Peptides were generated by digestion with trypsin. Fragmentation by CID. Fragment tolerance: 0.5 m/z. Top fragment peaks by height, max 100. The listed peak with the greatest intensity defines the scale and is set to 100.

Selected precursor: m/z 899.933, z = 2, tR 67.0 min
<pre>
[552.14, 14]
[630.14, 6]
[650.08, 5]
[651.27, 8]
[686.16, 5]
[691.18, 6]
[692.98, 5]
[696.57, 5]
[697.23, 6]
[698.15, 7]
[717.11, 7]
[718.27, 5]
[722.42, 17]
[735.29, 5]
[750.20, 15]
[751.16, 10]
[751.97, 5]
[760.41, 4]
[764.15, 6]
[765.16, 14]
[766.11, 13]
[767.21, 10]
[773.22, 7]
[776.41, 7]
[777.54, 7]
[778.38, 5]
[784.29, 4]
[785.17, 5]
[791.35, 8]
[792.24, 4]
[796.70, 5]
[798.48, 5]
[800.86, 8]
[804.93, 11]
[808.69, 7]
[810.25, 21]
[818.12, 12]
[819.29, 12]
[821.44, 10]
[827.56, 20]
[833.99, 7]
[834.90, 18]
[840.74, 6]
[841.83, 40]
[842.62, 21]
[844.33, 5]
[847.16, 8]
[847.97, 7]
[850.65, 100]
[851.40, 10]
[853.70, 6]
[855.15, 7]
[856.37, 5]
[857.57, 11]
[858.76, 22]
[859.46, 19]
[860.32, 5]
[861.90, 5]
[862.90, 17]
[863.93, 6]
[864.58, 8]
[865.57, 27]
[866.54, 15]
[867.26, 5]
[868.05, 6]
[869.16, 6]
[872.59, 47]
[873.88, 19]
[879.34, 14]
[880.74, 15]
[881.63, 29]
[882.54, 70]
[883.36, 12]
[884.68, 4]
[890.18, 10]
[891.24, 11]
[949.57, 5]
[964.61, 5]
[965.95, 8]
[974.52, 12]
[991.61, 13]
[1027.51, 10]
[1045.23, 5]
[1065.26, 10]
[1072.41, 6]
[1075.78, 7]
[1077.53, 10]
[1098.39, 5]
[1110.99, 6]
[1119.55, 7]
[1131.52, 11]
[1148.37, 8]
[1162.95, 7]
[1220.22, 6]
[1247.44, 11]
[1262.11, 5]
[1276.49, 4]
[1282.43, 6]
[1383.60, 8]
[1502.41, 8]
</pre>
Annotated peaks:
552.14 y4
651.27 y5 +V
722.42 y6 +A
821.44 y7 +V
991.61 y9 +GL
1119.55 y10 +Q
1077.53 b10
1148.37 b11 +A
1247.44 b12 +V
974.52 y9-NH3
791.35 b7-NH3
1131.52 b11-NH3
891.24 parent-H2O++
792.24 b7-NH3 13C
Peptide call: DGNETYQGLVAVYDVR 99%
Mods: none
Formula: C78H119N21O28
Theoretical neutral mass: 1797.8533 Da
Share of listed intensity explained: 13%
Bond coverage: 6 of 15
Measured neutral mass: 1797.851 Da